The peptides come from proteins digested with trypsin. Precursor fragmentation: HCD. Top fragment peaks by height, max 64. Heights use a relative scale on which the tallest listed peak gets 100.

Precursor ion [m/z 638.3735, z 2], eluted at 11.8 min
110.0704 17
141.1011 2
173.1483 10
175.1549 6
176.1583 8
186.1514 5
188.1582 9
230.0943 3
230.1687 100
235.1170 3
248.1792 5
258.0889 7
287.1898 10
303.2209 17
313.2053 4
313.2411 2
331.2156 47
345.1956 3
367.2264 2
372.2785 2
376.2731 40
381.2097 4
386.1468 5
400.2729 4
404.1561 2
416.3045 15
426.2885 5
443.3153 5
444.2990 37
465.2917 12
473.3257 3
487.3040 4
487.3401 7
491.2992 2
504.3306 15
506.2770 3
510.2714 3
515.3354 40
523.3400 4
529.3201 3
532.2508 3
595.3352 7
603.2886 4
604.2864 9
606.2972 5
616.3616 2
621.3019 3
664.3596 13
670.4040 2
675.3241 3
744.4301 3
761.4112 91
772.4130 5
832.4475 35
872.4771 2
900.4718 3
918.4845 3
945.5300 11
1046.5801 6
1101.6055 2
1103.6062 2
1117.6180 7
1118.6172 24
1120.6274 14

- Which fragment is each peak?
  376.2731: y1
504.3306: y2
664.3596: y3
761.4112: y4
381.2097: y4²⁺
832.4475: y5
945.5300: y6
331.2156: b1
444.2990: b2
515.3354: b3
772.4130: b5
900.4718: b6
487.3040: y2-NH3
426.2885: b2-H2O
303.2209: a1
416.3045: a2
487.3401: a3
872.4771: a6
230.0943: int. PC(+57.02)-CO
258.0889: int. PC(+57.02)
386.1468: int. PC(+57.02)Q
230.1687: cleaved tag

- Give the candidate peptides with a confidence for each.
  (+229.16)-TIAPC(+57.02)QK(+229.16), probability 0.99

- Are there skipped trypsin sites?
  Count: 0.

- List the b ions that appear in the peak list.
  b1, b2, b3, b5 and b6.